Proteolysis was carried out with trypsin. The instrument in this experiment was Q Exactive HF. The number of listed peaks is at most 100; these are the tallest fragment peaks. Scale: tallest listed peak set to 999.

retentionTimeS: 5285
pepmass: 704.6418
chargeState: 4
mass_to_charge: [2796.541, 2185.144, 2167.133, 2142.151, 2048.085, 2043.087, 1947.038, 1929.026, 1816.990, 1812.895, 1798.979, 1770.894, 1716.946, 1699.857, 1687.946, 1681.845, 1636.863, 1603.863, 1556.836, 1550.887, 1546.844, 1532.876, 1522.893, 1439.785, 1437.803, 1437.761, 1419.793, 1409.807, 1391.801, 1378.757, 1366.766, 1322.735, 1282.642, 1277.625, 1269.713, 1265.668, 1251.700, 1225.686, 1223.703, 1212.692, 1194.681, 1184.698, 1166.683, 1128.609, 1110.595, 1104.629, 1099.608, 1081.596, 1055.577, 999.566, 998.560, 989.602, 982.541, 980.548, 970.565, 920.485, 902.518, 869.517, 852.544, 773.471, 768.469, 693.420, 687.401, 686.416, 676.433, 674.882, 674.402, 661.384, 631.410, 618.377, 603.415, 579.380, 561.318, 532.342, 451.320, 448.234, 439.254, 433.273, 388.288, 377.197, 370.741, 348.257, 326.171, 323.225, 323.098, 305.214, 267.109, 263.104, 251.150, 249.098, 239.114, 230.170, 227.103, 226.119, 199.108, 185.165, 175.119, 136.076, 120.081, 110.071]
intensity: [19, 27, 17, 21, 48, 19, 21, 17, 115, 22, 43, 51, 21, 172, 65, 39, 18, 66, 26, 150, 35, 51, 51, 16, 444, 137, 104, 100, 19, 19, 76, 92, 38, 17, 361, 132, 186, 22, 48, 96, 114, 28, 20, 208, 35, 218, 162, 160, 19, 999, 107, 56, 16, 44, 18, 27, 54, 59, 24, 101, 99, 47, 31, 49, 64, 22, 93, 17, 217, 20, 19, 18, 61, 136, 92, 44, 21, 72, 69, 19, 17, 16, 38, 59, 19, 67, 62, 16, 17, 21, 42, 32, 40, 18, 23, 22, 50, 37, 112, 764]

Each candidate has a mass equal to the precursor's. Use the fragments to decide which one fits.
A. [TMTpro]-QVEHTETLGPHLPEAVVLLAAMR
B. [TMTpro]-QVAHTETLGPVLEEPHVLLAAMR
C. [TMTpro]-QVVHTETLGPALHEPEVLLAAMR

Choose C, [TMTpro]-QVVHTETLGPALHEPEVLLAAMR.

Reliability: 99%
Identified fragments: [(999.566, "y9"), (110.071, "imm. H"), (1437.803, "b11"), (1269.713, "b9"), (631.410, "b3"), (1128.609, "y10"), (1251.700, "b9-H2O"), (1099.608, "b7"), (1081.596, "b7-H2O"), (1550.887, "b12"), (532.342, "b2"), (1265.668, "y11"), (1816.990, "b14"), (1194.681, "b8-H2O"), (998.560, "b6"), (1419.793, "b11-H2O"), (773.471, "y7"), (1409.807, "a11"), (768.469, "b4"), (1212.692, "b8"), (674.402, "y6"), (1366.766, "b10"), (433.273, "b1"), (305.214, "whole tag"), (1603.863, "y15"), (1687.946, "b13"), (267.109, "int. HE"), (561.318, "y5"), (869.517, "b5"), (902.518, "y8"), (1522.893, "a12"), (1532.876, "b12-H2O"), (175.119, "y1"), (2048.085, "y19"), (448.234, "y4"), (980.548, "b6-H2O"), (1798.979, "b14-H2O"), (239.114, "int. HT"), (227.103, "int. EP"), (326.171, "int. PEV"), (1110.595, "y10-H2O"), (1546.844, "y14"), (1184.698, "a8"), (2185.144, "y20"), (199.108, "int. EP-CO"), (674.882, "b10-H2O^2"), (1716.946, "y16"), (1947.038, "y18"), (2142.151, "b17"), (249.098, "int. HE-H2O"), (439.254, "int. PEVL"), (1378.757, "y12"), (377.197, "y3"), (2043.087, "b16"), (603.415, "a3"), (970.565, "a6"), (226.119, "int. GPA"), (1929.026, "y18-H2O"), (2167.133, "y20-H2O"), (251.150, "int. LH"), (982.541, "y9-NH3")]